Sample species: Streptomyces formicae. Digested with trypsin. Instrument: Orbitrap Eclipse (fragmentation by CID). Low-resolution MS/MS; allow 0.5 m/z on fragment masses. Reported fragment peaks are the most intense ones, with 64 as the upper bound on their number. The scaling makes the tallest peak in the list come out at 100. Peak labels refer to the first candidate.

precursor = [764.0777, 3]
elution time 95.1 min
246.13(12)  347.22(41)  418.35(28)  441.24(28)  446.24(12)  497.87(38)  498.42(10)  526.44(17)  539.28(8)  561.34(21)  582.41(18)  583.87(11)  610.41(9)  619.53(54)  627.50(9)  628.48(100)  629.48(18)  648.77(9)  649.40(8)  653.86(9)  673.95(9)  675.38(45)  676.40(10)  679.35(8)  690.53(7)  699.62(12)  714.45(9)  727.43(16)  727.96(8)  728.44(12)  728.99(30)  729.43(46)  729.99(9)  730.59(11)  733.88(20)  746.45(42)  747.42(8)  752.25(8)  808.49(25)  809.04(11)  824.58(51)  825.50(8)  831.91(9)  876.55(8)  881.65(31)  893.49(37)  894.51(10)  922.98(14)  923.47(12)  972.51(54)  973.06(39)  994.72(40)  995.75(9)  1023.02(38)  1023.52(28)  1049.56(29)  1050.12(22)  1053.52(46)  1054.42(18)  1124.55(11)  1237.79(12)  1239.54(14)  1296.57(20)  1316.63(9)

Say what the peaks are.
y2 +AR (246.13), y3 +T (347.22), y4 +V (446.24), y5 +D (561.34), y6 +N (675.38), y7 +A (746.45), y8 +F (893.49), y9 +C(+57.02) (1053.52), y10 +A (1124.55), y11 +D (1239.54), y12 +G (1296.57), y12²⁺ (648.77), y14²⁺ +GI (733.88), y16²⁺ +PV (831.91), b1 +(+304.21)-L (418.35), b3 +PL (628.48), b5 +PV (824.58), b6 +G (881.65), b7 +I (994.72), b7²⁺ (497.87), b9²⁺ +GD (583.87), b10 +A (1237.79), b10²⁺ (619.53), b11²⁺ +C(+57.02) (699.62), b13²⁺ +FA (808.49), b15²⁺ +ND (922.98), b16²⁺ +V (972.51), b17²⁺ +T (1023.02), y7-NH3 (729.43), y8-NH3 (876.55), b11-H2O²⁺ (690.53), b18-H2O²⁺ (1049.56), b10-H2O²⁺ or b3-H2O (610.41), b3 iso1 (629.48), y6 iso1 (676.40), y7 iso1 (747.42), b5 iso1 (825.50), y8 iso1 (894.51), b7 iso1 (995.75), y9 iso1 (1054.42)

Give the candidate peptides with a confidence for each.
(+304.21)-LPLPVGIGDAC(+57.02)FANDVTAR
Assignment confidence: 0.99
Competing matches: none found

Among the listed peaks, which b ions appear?
b1, b3, b5, b6, b7, b9, b10, b11, b13, b15, b16 and b17.

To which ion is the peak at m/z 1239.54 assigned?
m/z 1239.54 corresponds to y11, i.e. the last 11 residues (DACFANDVTAR), charge 1+.

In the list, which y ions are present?
y2, y3, y4, y5, y6, y7, y8, y9, y10, y11, y12, y14 and y16.